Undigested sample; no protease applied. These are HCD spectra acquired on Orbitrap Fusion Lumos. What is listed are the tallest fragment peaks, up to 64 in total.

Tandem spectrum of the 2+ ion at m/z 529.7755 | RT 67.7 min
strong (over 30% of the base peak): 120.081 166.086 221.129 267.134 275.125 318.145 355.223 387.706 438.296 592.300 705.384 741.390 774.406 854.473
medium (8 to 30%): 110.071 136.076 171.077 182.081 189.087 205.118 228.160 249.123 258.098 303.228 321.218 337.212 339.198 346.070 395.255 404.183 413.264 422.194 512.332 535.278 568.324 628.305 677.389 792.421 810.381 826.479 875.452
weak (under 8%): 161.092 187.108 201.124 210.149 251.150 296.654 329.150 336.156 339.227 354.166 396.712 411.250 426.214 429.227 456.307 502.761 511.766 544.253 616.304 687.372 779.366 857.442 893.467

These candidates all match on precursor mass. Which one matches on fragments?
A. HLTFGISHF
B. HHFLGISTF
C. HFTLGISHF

B, that is, HHFLGISTF. b and y ions with a match: 3 for A, 12 for B and 4 for C.

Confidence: 99%
Ions assigned: 166.09 (y1 +F) | 267.13 (y2 +T) | 354.17 (y3 +S) | 275.13 (b2 +HH) | 422.19 (b3 +F) | 535.28 (b4 +L) | 592.30 (b5 +G) | 296.65 (b5 2+) | 705.38 (b6 +I) | 792.42 (b7 +S) | 396.71 (b7 2+) | 893.47 (b8 +T) | 249.12 (y2-H2O) | 336.16 (y3-H2O) | 404.18 (b3-H2O) | 687.37 (b6-H2O) | 774.41 (b7-H2O) | 387.71 (b7-H2O 2+) | 875.45 (b8-H2O) | 677.39 (a6) | 161.09 (internal ST-CO) | 171.08 (internal ST-H2O) | 189.09 (internal ST) | 201.12 (internal IS) | 110.07 (imm(H)) | 120.08 (imm(F))